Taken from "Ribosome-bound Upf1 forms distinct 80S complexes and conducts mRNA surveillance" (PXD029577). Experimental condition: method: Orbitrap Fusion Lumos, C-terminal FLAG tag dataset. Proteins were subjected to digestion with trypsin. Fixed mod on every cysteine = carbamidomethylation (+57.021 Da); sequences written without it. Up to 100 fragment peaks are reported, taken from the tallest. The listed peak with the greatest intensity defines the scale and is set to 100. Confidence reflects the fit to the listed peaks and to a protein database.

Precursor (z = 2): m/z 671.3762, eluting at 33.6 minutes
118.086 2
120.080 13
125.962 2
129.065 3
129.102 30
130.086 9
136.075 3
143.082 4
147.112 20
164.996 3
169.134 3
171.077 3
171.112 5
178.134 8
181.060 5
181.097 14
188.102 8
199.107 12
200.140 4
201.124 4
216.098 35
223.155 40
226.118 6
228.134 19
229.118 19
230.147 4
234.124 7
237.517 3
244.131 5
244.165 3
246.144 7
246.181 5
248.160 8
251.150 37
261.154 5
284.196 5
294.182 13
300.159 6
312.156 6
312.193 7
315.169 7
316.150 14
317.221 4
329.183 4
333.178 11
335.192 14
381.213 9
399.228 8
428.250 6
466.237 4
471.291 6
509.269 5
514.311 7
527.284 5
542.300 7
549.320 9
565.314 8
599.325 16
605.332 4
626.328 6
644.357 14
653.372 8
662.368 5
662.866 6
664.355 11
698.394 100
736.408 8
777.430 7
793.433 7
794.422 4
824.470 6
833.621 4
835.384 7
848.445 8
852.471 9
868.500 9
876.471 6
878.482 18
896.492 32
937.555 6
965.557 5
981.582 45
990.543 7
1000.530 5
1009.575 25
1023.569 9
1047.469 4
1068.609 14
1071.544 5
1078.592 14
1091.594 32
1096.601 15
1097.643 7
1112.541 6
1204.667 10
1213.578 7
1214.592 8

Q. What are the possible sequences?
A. HLTNVLDTISTK
Estimated probability: 0.90
Other candidates: n/a

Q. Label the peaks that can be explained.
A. y1-H2O 129.10 | y1-NH3 130.09 | y1 147.11 | a2 223.16 | y2-H2O 230.15 | y2 248.16 | b2 251.15 | internal-LTN 329.18 | y3 335.19 | internal-LTNV 428.25 | b4 466.24 | y5 549.32 | b5 565.31 | precursor-H2O++ 662.37 | precursor-NH3++ 662.87 | y6 664.36 | y7 777.43 | b7 793.43 | b8-H2O 876.47 | y9 990.54 | y10 1091.59 | y11 1204.67

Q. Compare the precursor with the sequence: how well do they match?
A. By calculation the m/z is 671.3723, which means an error of +5.9 ppm.

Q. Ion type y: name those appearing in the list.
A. y1, y2, y3, y5, y6, y7, y9, y10 and y11.